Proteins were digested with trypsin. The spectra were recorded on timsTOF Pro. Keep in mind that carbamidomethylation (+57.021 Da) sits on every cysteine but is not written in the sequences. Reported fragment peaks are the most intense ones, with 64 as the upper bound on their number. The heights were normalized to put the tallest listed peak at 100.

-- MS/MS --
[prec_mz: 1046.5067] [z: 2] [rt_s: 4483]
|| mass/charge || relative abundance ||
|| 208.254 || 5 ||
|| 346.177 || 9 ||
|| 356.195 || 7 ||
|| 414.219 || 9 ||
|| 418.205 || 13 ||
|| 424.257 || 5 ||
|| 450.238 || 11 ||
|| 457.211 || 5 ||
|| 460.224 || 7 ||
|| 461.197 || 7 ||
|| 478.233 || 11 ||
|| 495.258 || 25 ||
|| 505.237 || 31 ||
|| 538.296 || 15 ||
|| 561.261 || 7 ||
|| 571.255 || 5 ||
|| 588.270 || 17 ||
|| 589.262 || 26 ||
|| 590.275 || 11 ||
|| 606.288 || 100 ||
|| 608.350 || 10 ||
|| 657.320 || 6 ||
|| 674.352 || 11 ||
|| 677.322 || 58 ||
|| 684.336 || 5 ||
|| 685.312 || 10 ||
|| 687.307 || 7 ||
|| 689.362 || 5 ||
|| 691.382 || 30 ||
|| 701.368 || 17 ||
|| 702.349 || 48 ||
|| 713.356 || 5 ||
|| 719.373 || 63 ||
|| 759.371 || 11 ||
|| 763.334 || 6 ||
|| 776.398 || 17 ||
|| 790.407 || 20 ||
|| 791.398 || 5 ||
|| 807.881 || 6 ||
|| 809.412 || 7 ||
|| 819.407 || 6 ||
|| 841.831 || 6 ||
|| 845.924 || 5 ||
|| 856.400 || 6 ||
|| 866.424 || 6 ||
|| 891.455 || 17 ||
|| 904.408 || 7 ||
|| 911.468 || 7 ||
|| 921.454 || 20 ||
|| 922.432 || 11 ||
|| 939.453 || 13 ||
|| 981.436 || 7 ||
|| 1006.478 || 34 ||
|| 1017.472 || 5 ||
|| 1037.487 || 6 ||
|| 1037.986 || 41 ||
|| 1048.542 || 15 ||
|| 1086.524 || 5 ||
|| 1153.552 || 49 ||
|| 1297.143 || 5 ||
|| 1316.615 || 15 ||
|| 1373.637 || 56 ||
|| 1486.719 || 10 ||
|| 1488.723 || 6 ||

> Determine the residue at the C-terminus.
The residue is arginine (R).

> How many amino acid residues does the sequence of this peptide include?
18 residues long.

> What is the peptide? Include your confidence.
1. YSLNQIGYFDTLATSNER - 0.99

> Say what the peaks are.
y3 418.205 | y4 505.237 | y6 677.322 | y7 790.407 | y8 891.455 | y9 1006.478 | y10 1153.552 | y11 1316.615 | y12 1373.637 | y14++ 807.881 | y16++ 921.454 | b4 478.233 | b5 606.288 | b6 719.373 | b7 776.398 | b8 939.453 | b9 1086.524 | b13 1486.719 | y15-NH3++ 856.400 | b3-H2O 346.177 | b4-H2O 460.224 | b4-NH3 461.197 | b5-H2O 588.270 | b5-NH3 589.262 | b6-H2O 701.368 | b6-NH3 702.349 | b7-NH3 759.371 | b8-NH3 922.432 | a4 450.238 | a6 691.382 | a8 911.468 | precursor-H2O++ 1037.487 | precursor-NH3++ 1037.986 | int(LNQ) 356.195

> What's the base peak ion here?
The identity of the m/z 606.288 peak is b5: the first 5 residues (YSLNQ), charge 1+.

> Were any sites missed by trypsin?
Missed sites: 0.

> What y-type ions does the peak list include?
y3, y4, y6, y7, y8, y9, y10, y11, y12, y14 and y16.